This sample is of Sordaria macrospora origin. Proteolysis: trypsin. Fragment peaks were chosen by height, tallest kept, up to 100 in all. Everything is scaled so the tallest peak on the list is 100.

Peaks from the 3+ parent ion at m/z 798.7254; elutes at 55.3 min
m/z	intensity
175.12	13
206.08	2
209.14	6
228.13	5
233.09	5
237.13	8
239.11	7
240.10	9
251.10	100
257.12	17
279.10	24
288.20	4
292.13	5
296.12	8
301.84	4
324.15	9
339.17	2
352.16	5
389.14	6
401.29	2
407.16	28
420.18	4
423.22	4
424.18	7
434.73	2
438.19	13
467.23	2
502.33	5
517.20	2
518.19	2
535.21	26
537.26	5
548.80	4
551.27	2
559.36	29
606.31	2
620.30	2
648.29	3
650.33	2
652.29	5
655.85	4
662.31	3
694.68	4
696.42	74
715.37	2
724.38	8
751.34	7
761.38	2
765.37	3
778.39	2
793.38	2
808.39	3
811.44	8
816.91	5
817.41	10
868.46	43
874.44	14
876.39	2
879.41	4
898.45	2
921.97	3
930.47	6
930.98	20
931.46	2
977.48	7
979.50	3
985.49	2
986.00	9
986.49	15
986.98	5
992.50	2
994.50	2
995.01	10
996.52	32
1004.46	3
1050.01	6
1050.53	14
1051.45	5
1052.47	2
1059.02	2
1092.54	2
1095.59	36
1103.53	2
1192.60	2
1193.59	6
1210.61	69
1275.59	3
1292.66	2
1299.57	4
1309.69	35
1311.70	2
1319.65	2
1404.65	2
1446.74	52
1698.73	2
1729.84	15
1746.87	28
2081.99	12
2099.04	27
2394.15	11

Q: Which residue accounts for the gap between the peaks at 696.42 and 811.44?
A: Spacing 115.02 -> aspartate (D), residue mass 115.03.

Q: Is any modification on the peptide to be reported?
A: Nope.

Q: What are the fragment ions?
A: 175.12 -> y1 +R, 288.20 -> y2 +I, 401.29 -> y3 +L, 502.33 -> y4 +T, 559.36 -> y5 +G, 696.42 -> y6 +H, 811.44 -> y7 +D, 868.46 -> y8 +G, 434.73 -> y8++, 996.52 -> y9 +Q, 1095.59 -> y10 +V, 1210.61 -> y11 +D, 1309.69 -> y12 +V, 1446.74 -> y13 +H, 816.91 -> y14++ +W, 1746.87 -> y15 +N, 930.47 -> y16++ +I, 994.50 -> y17++ +Q, 279.10 -> b2 +DY, 407.16 -> b3 +Q, 535.21 -> b4 +Q, 648.29 -> b5 +I, 1299.57 -> b10, 1698.73 -> b14, 979.50 -> y9-NH3, 1192.60 -> y11-H2O, 1193.59 -> y11-NH3, 1292.66 -> y12-NH3, 715.37 -> y13-NH3++, 808.39 -> y14-NH3++, 1729.84 -> y15-NH3, 921.97 -> y16-NH3++, 986.00 -> y17-NH3++, 2099.04 -> y18-NH3, 1050.01 -> y18-NH3++, 389.14 -> b3-H2O, 517.20 -> b4-H2O, 518.19 -> b4-NH3, 251.10 -> a2, 620.30 -> a5, 2394.15 -> parent, 209.14 -> int. HV-CO, 228.13 -> int. IN, 237.13 -> int. HV, 257.12 -> int. QQ, 292.13 -> int. YQ, 324.15 -> int. WH, 352.16 -> int. HVD, 438.19 -> int. NWH, 537.26 -> int. NWHV, 551.27 -> int. INWH

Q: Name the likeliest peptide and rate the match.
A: DYQQINWHVDVQGDHGTLIR (confidence 99%)

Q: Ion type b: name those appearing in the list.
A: b2, b3, b4, b5, b10 and b14.

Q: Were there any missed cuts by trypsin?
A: Count: 0.

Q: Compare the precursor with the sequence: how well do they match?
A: The error is +1.3 ppm relative to the theoretical m/z of 798.7244.

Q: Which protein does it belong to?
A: Beta-glucosidase cel3A (SMACR_04515, A0A8S8ZR20), residues 388 to 407.